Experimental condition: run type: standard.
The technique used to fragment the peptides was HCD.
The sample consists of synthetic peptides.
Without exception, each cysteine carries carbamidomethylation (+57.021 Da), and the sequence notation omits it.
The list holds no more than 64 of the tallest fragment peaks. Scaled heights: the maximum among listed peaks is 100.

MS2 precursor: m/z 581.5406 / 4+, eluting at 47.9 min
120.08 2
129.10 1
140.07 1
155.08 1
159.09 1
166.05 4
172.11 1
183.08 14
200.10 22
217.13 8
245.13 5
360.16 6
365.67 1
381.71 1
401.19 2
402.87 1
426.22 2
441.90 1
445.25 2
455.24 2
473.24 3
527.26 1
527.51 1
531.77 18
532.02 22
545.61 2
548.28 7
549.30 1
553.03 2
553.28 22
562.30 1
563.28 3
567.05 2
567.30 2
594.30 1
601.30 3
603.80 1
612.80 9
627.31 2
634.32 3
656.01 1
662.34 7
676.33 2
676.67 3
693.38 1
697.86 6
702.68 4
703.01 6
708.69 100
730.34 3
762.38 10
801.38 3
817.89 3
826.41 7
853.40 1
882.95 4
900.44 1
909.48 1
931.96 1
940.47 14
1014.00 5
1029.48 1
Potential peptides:
  AQPFDLQEAVEWFKAHGHGR, 99%
Calculated mass: 2322.1294 Da; Mass error: +1.7 ppm; Bonds covered: 15 of 19; Observed mass: 2322.133 Da
Peak assignments: y4 426.22, y5 563.28, y6 634.32, y7^2 381.71, y8 909.48, y8^2 455.24, y9^2 548.28, y10^2 612.80, y11^2 662.34, y11^3 441.90, y12^2 697.86, y13^2 762.38, y14^2 826.41, y15^2 882.95, y16^2 940.47, y16^3 627.31, y17^2 1014.00, y17^3 676.33, y18^3 708.69, y18^4 531.77, b2 200.10, y10-18^2 603.80, y14-17^2 817.89, y16-17^2 931.96, b2-17 183.08, a2 172.11, internal-PF-28 217.13, internal-PF 245.13, internal-PFD 360.16, internal-PFDL 473.24, internal-PFDLQ 601.30, internal-PFDLQE 730.34, imm F 120.08, imm W 159.09, y18^4 iso1 532.02, y17^3 iso1 676.67